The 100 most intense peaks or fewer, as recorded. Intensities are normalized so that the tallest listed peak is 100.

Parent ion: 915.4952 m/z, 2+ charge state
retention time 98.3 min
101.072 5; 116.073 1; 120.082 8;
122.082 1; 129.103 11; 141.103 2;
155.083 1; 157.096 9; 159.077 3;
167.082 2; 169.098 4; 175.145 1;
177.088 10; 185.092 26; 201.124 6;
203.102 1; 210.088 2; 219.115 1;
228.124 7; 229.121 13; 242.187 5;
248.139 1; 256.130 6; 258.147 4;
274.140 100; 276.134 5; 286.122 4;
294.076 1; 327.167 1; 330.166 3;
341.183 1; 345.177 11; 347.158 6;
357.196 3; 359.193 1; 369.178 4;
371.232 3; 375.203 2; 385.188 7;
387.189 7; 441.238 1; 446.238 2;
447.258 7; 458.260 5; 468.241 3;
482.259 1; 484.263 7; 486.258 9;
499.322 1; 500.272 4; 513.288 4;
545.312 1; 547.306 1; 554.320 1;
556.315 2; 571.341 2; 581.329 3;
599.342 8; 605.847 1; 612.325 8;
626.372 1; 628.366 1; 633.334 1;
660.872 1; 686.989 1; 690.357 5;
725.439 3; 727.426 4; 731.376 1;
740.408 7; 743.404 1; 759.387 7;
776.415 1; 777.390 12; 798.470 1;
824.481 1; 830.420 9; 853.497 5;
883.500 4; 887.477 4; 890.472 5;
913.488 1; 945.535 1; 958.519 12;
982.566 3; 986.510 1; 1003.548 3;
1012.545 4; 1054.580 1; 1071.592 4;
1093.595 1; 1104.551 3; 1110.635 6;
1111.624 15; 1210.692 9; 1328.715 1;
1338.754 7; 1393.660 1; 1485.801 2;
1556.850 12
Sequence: VETGVLKPGMVVQFAPSA
Reliability: 0.99
Monoisotopic mass: 1828.9757 Da | Explained intensity: 66%
Identified fragments: y2 (177.088), y3 (274.140), y4 (345.177), b2 (229.121), b3 (330.166), b4 (387.189), b5 (486.258), b6 (599.342), b7 (727.426), b8 (824.481), b10 (1012.545), b11 (1111.624), b11 2+ (556.315), b12 (1210.692), b12 2+ (605.847), b13 (1338.754), b14 (1485.801), b14 2+ (743.404), b15 (1556.850), y2-H2O (159.077), y3-H2O (256.130), y4-H2O (327.167), b4-H2O (369.178), b5-H2O (468.241), b6-H2O (581.329), b11-H2O (1093.595), b11-H2O 2+ (547.306), b13-H2O 2+ (660.872), a2 (201.124), a4 (359.193), a5 (458.260), internal AP-CO (141.103), internal PG (155.083), internal PS-H2O (167.082), internal AP (169.098), internal PS (185.092), internal FA (219.115), internal LK (242.187), internal QF-CO (248.139), internal TGV (258.147), internal QF (276.134), internal PGM (286.122), internal TGVL (371.232), internal VQF (375.203), internal PGMV (385.188), internal VQFA (446.238), internal PGMVV (484.263), Imm-Q (101.072), Imm-F (120.082)

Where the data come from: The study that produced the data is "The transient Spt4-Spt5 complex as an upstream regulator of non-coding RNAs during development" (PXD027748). Material from Paramecium tetraurelia was analysed. The sample: material: whole-cell extract; time: beginning of sexual cycle (meiosis); medium: WGP medium, then starved; extract: anti-FLAG immunoprecipitate. The sample was digested using trypsin. Analysis was carried out on Q Exactive.